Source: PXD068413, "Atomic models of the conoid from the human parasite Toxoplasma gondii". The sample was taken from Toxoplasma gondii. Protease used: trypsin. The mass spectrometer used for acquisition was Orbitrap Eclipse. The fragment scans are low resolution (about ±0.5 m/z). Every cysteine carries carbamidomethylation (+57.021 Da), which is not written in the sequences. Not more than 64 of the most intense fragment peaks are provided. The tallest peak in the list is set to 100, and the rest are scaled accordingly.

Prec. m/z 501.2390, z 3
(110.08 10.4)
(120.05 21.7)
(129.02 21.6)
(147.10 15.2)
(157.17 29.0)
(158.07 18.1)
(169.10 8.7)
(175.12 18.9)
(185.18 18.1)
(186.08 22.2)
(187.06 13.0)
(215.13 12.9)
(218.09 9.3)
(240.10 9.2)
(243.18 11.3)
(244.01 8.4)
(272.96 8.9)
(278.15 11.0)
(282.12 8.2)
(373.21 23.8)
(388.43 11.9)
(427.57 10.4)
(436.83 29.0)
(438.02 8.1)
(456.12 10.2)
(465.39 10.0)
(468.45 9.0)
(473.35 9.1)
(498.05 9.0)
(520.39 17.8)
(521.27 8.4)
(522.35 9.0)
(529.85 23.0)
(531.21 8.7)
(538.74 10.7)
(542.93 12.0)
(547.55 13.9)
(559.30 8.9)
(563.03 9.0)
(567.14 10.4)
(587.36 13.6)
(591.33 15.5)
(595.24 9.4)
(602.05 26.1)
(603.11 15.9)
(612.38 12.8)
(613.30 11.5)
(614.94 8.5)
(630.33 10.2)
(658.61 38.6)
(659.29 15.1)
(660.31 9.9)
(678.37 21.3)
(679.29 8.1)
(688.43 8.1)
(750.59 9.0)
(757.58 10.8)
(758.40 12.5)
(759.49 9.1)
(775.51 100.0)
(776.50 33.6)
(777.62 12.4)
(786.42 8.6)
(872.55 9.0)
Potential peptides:
- NADAGGSGPPSAFPTR - 99%
Calculated monoisotopic mass: 1500.6957 Da
Mass error: -0.4 ppm
Cleavages seen: 9 of 15
Source protein: Uncharacterized protein (TGME49_320030, A0A125YRH1)
Protein's organism: Toxoplasma gondii
Measured neutral mass: 1500.695 Da
Peaks accounted for: imm. F 120.05; b2-NH3 169.10; y1 175.12; b2 186.08; y3 373.21; y8++ 436.83; y9++ 465.39; y4 520.39; y4 iso1 521.27; y5 591.33; b8 630.33; y14++ 658.61; y6 678.37; y6 iso1 679.29; y7-NH3 758.40; y7 775.51; y7 iso1 776.50; y8 872.55